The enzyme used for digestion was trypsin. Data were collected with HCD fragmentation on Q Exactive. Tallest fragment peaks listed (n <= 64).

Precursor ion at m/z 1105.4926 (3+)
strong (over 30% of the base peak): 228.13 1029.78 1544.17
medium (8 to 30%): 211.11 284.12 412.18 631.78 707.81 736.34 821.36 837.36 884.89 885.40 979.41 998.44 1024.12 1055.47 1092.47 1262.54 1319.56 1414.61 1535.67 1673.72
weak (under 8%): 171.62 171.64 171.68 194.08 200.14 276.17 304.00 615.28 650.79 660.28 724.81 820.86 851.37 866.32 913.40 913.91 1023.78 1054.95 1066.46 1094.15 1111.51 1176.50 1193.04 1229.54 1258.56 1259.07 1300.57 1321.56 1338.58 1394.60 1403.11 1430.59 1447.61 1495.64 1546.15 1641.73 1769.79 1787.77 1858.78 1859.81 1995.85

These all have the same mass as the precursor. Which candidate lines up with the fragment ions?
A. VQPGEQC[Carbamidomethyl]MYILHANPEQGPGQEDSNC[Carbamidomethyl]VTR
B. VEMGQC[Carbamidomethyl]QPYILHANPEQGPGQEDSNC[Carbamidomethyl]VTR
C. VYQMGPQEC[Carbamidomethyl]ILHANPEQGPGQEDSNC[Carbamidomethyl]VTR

Option A. The b and y ion matches total 21 for A, 17 for B and 16 for C.

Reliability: firm, 99%
Ion assignments:
1029.78: y27^3
1544.17: y27^2
228.13: b2
837.36: y15^2
1319.56: y12
211.11: b2-17
1262.54: y11
736.34: y6
1673.72: y15
631.78: y11^2
412.18: internal QPGE
1535.67: y27-17^2
284.12: internal PGE
660.28: y12^2
1338.58: y23^2
1447.61: y13
851.37: y7
1787.77: y16
1858.78: y17
1495.64: y26^2
1259.07: y22^2 isotope
1193.04: y21^2
1111.51: y20^2
1641.73: b14
1430.59: y13-17
276.17: y2
1995.85: y18
200.14: a2
1258.56: y22^2